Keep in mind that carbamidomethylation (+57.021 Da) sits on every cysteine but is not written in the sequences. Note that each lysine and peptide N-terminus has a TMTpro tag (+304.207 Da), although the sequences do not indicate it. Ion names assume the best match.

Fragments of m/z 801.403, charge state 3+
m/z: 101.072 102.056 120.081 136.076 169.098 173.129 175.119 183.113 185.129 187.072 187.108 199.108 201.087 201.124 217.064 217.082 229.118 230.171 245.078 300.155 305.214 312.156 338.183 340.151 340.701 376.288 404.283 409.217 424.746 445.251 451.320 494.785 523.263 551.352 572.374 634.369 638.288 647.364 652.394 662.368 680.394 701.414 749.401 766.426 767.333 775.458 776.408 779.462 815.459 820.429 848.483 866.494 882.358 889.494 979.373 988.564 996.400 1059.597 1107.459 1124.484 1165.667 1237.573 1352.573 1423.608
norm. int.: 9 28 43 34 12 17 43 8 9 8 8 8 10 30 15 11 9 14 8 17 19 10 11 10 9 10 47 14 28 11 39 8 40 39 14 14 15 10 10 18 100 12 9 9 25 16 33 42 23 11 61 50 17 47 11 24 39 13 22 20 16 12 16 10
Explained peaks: 175.119 (y1+ +R); 338.183 (y2+ +Y); 409.217 (y3+ +A); 523.263 (y4+ +N); 638.288 (y5+ +D); 767.333 (y6+ +E); 882.358 (y7+ +D); 996.400 (y8+ +N); 1352.573 (y11+ +DLQ); 1423.608 (y12+ +A); 404.283 (b1+ +V); 551.352 (b2+ +F); 680.394 (b3+ +E); 779.462 (b4+ +V); 866.494 (b5+ +S); 979.373 (y8-NH3+); 848.483 (b5-H2O+); 376.288 (a1+); 652.394 (a3+); 169.098 (internal-VS-H2O); 173.129 (internal-SL-CO); 183.113 (internal-SL-H2O); 185.129 (internal-LA); 187.072 (internal-AD); 187.108 (internal-VS); 201.124 (internal-SL); 217.082 (internal-DE-CO); 229.118 (internal-EV); 245.078 (internal-DE); 300.155 (internal-LAD); 101.072 (Q immonium); 102.056 (E immonium); 120.081 (F immonium); 136.076 (Y immonium); 305.214 (whole tag)
Match: VFEVSLADLQNDEDNAYR [0.90]
PTMs: only the fixed ones
Calculated mass: 2401.1722 Da
Matched intensity: 64%
Bonds covered: 15 of 17
Protein: Small ribosomal subunit protein eS1y (RPS3AB, Q42262)
Species: Arabidopsis thaliana

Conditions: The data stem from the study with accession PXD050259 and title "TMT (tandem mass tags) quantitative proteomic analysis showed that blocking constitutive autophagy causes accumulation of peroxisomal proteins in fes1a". The biological source of the sample is Arabidopsis thaliana. Sample details: material: seedlings; medium: MS solid medium. The proteins had been digested by trypsin. Fragmentation was carried out by HCD, with Q Exactive HF as the instrument.